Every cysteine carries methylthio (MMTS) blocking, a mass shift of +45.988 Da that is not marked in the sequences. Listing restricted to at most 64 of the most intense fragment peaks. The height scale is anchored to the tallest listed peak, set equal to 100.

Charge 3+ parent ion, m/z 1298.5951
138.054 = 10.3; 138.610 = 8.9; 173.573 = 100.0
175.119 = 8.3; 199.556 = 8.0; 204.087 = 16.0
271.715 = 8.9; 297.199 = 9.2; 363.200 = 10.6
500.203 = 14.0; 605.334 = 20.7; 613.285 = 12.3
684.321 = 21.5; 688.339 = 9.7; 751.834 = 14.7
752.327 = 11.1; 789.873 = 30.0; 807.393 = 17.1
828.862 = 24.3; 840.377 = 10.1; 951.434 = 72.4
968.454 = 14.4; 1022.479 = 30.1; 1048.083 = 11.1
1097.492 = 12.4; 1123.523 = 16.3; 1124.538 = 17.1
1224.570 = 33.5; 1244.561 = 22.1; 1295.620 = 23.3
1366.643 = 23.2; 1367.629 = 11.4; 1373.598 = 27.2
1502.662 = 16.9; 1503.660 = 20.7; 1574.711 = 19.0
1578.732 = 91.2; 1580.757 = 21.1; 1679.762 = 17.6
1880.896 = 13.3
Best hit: [Acetyl]-AAADELAFHEFEEATNLLAETPDAATTSQSDELTSR
Match confidence: very high
Monoisotopic mass: 3892.7763 Da; Mass error: -3.3 ppm; Explained intensity: 69%; Cleavages seen: 20 of 35; Protein: Protein YIPF2 (Yipf2, Q99LP8); Position in protein: 2-37; Species: Mus musculus
Assigned peaks: 175.119: y1 | 363.200: y3 | 500.203: b5 | 605.334: y5 | 613.285: b6 | 684.321: b7 | 751.834: b13++ | 789.873: y15++ | 807.393: y7 | 828.862: b15-H2O++ | 840.377: y16++ | 951.434: b17++ | 968.454: b9 | 1022.479: y9 | 1097.492: b10 | 1123.523: y10 | 1224.570: y11 | 1244.561: b11 | 1295.620: y12 | 1366.643: y13 | 1373.598: b12 | 1502.662: b13 | 1503.660: b13 iso1 | 1578.732: y15 | 1679.762: y16

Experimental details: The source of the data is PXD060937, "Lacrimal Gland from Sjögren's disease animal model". The sample under study is from Mus musculus. Lacrimal glands lysed in 8 M urea buffer, sonicated; 200 µg protein digested with trypsin/Lys-C on S-Trap; nanoLC (C18, 120 min gradient) on Orbitrap Fusion, DDA top-20 HCD, label-free quantitation. The sample: material: lacrimal gland; strain: BALB/c; health: healthy control; time: 38 weeks of age; extract: urea lysate, S-Trap tryptic digest. Digestion protease: trypsin. Instrument and fragmentation method: Orbitrap Fusion ETD, HCD.